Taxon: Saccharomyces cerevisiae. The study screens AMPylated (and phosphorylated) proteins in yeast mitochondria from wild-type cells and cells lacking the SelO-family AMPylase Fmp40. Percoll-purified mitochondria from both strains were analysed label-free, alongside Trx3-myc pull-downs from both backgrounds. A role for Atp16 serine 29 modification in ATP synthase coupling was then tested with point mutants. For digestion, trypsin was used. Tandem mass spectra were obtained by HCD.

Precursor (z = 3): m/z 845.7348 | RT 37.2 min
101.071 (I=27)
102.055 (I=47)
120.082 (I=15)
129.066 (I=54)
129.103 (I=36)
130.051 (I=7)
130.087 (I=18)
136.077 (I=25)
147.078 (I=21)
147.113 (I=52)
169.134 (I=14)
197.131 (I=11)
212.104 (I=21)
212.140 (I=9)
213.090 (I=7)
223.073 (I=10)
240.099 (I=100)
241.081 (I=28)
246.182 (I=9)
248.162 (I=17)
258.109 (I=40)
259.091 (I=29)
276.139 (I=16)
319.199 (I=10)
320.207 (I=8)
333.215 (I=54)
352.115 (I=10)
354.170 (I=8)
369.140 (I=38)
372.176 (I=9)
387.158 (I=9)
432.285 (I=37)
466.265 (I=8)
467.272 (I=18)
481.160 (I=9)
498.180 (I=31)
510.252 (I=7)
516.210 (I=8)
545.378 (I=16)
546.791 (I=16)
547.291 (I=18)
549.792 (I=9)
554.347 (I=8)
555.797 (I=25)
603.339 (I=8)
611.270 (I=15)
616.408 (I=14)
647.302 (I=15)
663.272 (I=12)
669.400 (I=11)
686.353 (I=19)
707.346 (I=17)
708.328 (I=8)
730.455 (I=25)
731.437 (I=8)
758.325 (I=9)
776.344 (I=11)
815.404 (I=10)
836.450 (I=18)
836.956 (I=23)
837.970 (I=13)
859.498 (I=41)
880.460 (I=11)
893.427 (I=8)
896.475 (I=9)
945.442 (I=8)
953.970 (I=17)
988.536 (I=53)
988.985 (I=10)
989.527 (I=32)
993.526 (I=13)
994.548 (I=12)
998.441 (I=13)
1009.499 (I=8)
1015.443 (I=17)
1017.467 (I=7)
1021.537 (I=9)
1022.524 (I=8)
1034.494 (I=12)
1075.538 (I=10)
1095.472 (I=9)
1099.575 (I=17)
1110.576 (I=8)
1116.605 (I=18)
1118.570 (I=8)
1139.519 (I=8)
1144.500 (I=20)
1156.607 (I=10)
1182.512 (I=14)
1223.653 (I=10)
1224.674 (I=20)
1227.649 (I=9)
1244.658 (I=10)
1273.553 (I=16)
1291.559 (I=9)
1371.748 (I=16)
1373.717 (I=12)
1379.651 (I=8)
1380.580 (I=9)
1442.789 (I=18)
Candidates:
#1 EQEEIM(+15.99)KEEEQQEENAIVSVK (high)
Modified residues: oxidation on M6 | Precursor mass error: +5.2 ppm | Bonds covered: 16 of 20 | Species: Saccharomyces cerevisiae | Residues whose order the peaks leave open: E1-Q2, E4-I5, K7-E9
Peaks accounted for:
m/z 147.113: y1+
m/z 246.182: y2+
m/z 333.215: y3+
m/z 432.285: y4+
m/z 545.378: y5+
m/z 616.408: y6+
m/z 730.455: y7+
m/z 859.498: y8+
m/z 988.536: y9+
m/z 1116.605: y10+
m/z 1244.658: y11+
m/z 1373.717: y12+
m/z 880.460: y15++
m/z 953.970: y16++
m/z 1139.519: y19++
m/z 258.109: b2+
m/z 387.158: b3+
m/z 1291.559: b10+
m/z 129.103: y1-H2O+
m/z 130.087: y1-NH3+
m/z 1099.575: y10-NH3+
m/z 549.792: y10-H2O++
m/z 1227.649: y11-NH3+
m/z 945.442: y16-NH3++
m/z 240.099: b2-H2O+
m/z 241.081: b2-NH3+
m/z 369.140: b3-H2O+
m/z 498.180: b4-H2O+
m/z 611.270: b5-H2O+
m/z 1015.443: b8-H2O+
m/z 1144.500: b9-H2O+
m/z 1273.553: b10-H2O+
m/z 102.055: a1+
m/z 276.139: internal M(+15.99)K
m/z 101.071: imm. Q